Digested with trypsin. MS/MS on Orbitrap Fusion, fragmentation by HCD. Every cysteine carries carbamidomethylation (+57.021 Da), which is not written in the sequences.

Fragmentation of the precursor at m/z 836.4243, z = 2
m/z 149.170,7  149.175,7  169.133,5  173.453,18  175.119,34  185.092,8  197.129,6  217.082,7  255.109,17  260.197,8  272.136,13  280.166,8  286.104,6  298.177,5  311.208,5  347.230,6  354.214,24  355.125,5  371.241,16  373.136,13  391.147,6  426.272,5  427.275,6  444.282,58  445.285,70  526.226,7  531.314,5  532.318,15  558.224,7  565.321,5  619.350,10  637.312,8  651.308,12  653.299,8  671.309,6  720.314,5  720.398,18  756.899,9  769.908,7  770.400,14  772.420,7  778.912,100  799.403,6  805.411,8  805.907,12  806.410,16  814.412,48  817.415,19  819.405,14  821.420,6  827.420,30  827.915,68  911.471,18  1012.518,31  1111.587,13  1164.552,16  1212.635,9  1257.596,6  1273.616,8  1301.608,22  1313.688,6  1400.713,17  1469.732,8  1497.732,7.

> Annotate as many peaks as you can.
175.119 is y(1), 371.241 is y(3), 565.321 is y(5), 911.471 is y(9), 1012.518 is y(10), 1111.587 is y(11), 1212.635 is y(12), 1313.688 is y(13), 1400.713 is y(14), 778.912 is y(15)++, 272.136 is b(2), 1164.552 is b(12), 1301.608 is b(13), 651.308 is b(13)++, 1497.732 is b(15), 354.214 is y(3)-NH3, 769.908 is y(15)-H2O++, 770.400 is y(15)-NH3++, 255.109 is b(2)-NH3, 1273.616 is a(13), 1469.732 is a(15), 827.420 is precursor-H2O++, 827.915 is precursor-NH3++, 169.133 is int. PV-CO, 197.129 is int. PV

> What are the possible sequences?
DRSTTVTGTSTGHPVR
How sure: confident, 99%

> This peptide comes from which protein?
Putative enoyl-[acyl-carrier-protein] reductase II (fabI, D5RC53), residues 216 to 231.

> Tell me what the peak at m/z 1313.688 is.
m/z 1313.688 = y(13); the last 13 residues (TTVTGTSTGHPVR), charge 1+.

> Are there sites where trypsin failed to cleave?
1 missed: after R2.